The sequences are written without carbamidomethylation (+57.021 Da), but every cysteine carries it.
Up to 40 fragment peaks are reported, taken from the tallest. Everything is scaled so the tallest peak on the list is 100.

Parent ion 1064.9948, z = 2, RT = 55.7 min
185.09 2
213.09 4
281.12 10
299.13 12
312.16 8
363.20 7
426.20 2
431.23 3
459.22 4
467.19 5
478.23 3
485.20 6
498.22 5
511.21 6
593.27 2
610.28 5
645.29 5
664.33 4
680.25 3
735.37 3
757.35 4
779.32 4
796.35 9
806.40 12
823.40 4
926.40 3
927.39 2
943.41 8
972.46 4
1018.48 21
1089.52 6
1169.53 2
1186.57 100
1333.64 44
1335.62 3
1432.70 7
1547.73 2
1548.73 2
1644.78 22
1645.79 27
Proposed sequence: ADPSNPDVFPAPDAASVDTSR (99%)
Monoisotopic mass: 2127.9709 Da
Backbone bonds with an ion: 12 of 20
Order taken from the database: A1-N5, P12-D13, S16-V17, T19-R21
Fragment assignments: {"y3 +TSR": 363.20, "y4 +D": 478.23, "y6 +SV": 664.33, "y7 +A": 735.37, "y8 +A": 806.40, "y10 +PD": 1018.48, "y11 +A": 1089.52, "y12 +P": 1186.57, "y13 +F": 1333.64, "y14 +V": 1432.70, "y15 +D": 1547.73, "y16 +P": 1644.78, "b5": 485.20, "b8 +PDV": 796.35, "b9 +F": 943.41, "y12-17": 1169.53, "b5-18": 467.19, "b7-17": 680.25, "b8-17": 779.32, "int PS": 185.09, "int DP": 213.09, "int PSN-18": 281.12, "int PSN": 299.13, "int PDV": 312.16, "int NPDV": 426.20, "int PDVF": 459.22, "int PSNPD": 511.21, "int PSNPDV": 610.28, "y15 M+1": 1548.73, "y16 M+1": 1645.79}

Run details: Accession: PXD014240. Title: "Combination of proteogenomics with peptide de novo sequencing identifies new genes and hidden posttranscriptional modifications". The sample comes from Sordaria macrospora. Experimental condition: strain: R19027 (wild type); genotype: wild type; genome: PRJNA391581; material: mycelium; time: 7 days; medium: BMM liquid medium; method: trypsin digestion, pH 8. The proteins were cleaved with trypsin.